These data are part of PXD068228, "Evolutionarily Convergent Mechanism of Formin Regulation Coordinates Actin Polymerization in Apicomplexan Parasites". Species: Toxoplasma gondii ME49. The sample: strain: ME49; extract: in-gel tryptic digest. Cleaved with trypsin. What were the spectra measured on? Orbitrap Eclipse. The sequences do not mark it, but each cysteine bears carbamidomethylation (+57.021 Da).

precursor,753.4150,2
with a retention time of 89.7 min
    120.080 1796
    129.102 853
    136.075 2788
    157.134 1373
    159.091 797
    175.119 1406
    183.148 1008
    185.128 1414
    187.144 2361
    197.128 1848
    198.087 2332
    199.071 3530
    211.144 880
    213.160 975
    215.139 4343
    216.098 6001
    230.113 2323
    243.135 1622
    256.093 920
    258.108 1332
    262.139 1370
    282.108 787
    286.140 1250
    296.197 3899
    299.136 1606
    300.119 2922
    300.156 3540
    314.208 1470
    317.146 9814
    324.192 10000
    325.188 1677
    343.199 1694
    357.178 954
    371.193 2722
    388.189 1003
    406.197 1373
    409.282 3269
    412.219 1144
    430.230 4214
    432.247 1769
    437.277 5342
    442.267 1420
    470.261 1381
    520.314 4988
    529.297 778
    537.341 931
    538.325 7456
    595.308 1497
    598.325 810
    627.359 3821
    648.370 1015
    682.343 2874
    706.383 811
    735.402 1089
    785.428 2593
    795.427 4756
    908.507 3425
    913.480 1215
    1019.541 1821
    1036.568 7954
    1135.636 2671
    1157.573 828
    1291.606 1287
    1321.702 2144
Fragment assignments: 129.102 [y1-H2O], 136.075 [immonium Y], 157.134 [a2], 185.128 [b2], 258.108 [internal-ADA], 262.139 [y2], 286.140 [internal-DAV], 296.197 [internal-IIS-H2O], 300.156 [b3], 314.208 [internal-IIS], 343.199 [y3-H2O], 357.178 [internal-ADAV], 371.193 [b4], 432.247 [y4], 442.267 [a5], 470.261 [b5], 595.308 [y5], 598.325 [b6], 682.343 [y6], 795.427 [y7], 908.507 [y8], 1019.541 [y9-NH3], 1036.568 [y9], 1135.636 [y10], 1321.702 [y12]
Interpretation: LADAVQIISYAVDK
Assignment confidence: confident
Runners-up: none close
Mods: none
Molecular formula: C68H112N16O22
Calculated mass: 1504.8137 Da
Precursor mass error: +1.2 ppm
Explained intensity: 36%
Measured neutral mass: 1504.815 Da
Stretches of unproven order: L1-A2, A11-V12, D13-K14